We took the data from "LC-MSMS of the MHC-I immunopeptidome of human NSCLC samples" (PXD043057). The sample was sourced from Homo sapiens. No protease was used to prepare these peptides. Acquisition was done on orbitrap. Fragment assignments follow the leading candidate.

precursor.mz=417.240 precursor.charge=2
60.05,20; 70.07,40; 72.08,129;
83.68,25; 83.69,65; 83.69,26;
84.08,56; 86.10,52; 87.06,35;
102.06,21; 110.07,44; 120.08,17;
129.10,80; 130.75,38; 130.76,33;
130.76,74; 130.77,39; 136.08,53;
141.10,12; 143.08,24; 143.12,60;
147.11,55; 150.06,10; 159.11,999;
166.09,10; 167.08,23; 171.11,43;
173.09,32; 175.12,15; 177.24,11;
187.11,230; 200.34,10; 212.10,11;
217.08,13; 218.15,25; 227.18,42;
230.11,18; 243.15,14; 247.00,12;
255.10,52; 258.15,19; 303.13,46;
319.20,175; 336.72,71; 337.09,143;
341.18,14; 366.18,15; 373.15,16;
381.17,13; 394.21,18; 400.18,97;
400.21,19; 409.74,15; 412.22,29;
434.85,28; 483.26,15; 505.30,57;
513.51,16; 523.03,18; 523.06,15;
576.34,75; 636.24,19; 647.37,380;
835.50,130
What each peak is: a1 at 60.05, imm(V) at 72.08, imm(K-NH3) at 84.08, y1-H2O at 129.10, int. AA at 143.08, int. VA-CO at 143.12, y1 at 147.11, a2 at 159.11, int. VA at 171.11, int. TA at 173.09, b2 at 187.11, int. AAS-H2O at 212.10, y2 at 218.15, int. AAS at 230.11, b3 at 258.15, y3 at 319.20, y5 at 505.30, y6 at 576.34, y7 at 647.37
What it could be:
- SVAASVTAK - 0.99
Theoretical neutral mass: 832.4654 Da; Bond coverage: 6 of 8; Organism: Homo sapiens